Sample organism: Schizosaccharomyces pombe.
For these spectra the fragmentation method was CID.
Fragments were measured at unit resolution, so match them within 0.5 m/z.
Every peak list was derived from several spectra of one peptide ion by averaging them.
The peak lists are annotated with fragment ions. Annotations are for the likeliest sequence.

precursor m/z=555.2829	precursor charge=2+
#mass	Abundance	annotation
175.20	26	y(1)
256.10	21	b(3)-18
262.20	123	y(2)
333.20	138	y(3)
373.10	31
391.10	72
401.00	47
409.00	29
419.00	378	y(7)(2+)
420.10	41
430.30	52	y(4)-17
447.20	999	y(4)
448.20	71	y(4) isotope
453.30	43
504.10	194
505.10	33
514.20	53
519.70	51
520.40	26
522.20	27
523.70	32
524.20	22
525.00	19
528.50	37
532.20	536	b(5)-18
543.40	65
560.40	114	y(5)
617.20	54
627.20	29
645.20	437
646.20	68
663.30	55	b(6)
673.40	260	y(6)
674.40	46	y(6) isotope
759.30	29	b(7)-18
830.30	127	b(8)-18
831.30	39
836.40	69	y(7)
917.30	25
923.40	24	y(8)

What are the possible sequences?
EGSYLINASR, firm, 99%

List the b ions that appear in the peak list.
b6.

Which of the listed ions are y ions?
y1, y2, y3, y4, y5, y6, y7 and y8.